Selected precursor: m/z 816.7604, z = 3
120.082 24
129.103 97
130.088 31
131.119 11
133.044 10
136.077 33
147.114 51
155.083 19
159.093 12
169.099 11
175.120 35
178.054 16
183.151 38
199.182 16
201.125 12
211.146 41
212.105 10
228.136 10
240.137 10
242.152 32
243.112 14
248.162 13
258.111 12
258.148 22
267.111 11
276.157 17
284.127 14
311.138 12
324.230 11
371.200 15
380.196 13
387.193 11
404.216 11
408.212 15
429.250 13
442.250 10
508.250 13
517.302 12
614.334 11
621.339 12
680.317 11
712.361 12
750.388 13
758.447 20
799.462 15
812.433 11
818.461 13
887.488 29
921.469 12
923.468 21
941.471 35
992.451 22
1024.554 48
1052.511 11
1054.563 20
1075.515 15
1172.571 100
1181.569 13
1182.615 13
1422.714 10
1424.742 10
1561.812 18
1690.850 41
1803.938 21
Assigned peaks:
y1-H2O+ 129.103
y1+ 147.114
y8+ 1024.554
b14+ 1690.850
b8+ 941.471
y1-NH3+ 130.088
y7+ 887.488
y2-H2O+ 258.148
b15+ 1803.938
b8-H2O+ 923.468
b9+ 1054.563
y6+ 758.447
b13+ 1561.812
y2+ 276.157
int EIH 380.196
b10+ 1182.615
y4+ 517.302
y3+ 404.216
y3-NH3+ 387.193
b7+ 812.433
b12+ 1424.742
Top hit: KLNQQAEELQEIHEIQLQEK
Confidence: almost certain
Bond coverage: 12 of 19
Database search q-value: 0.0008
Observed mass: 2447.259 Da
Order not fixed by the main ion series: K1-E7, E11-I12

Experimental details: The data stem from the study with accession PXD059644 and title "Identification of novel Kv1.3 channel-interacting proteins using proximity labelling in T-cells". The sample was obtained from Homo sapiens. The sample: strain: Jurkat clone E6-1; material: cells; medium: RPMI-1640 with 10% FBS. Digestion was done with trypsin. Measurements were performed with Q Exactive as the instrument. Multiply charged fragments may be listed at their singly charged m/z, since the data were charge-deconvoluted.